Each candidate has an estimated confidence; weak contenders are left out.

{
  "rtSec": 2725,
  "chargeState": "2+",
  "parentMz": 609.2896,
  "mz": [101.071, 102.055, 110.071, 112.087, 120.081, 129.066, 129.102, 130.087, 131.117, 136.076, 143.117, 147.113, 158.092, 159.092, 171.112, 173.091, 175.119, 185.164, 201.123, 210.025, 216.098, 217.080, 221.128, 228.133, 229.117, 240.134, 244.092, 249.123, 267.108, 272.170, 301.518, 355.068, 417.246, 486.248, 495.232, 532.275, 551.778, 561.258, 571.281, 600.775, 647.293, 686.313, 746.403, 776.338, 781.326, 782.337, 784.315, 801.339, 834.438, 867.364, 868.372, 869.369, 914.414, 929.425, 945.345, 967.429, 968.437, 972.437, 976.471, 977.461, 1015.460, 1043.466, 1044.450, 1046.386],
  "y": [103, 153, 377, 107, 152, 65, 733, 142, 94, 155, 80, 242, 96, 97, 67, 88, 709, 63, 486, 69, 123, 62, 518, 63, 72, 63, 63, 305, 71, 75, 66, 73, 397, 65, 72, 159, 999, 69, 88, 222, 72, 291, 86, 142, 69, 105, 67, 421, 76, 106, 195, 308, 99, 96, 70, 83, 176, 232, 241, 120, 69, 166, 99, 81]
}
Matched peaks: y1 at 175.119, y3 at 417.246, y4 at 532.275, y5 at 647.293, y6 at 776.338, y8^2 at 495.232, y9^2 at 551.778, b2 at 229.117, b5 at 571.281, b6 at 686.313, b7 at 801.339, b8 at 914.414, b9 at 1043.466, y1-NH3 at 158.092, y8-NH3 at 972.437, b7-NH3 at 784.315, a2 at 201.123, precursor-NH3^2 at 600.775, IG-CO internal at 143.117, IG internal at 171.112, imm. E at 102.055, imm. R-NH3 at 112.087
Peptide: DIGREDDLER [0.99]
Modified residues: none | Precursor error: -3.1 ppm | Share of listed intensity explained: 47% | Backbone bonds with an ion: 8 of 9 | From protein: Hcy-binding domain-containing protein (DPMN_045404, A0A9D4I1D1) | Protein positions: 81-90

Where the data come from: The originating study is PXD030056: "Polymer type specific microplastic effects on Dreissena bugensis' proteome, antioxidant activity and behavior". Species sampled: Dreissena rostriformis bugensis. Sample conditions: material: digestive gland. Digestion enzyme: trypsin. The mass spectrometer used for acquisition was Q Exactive HF-X.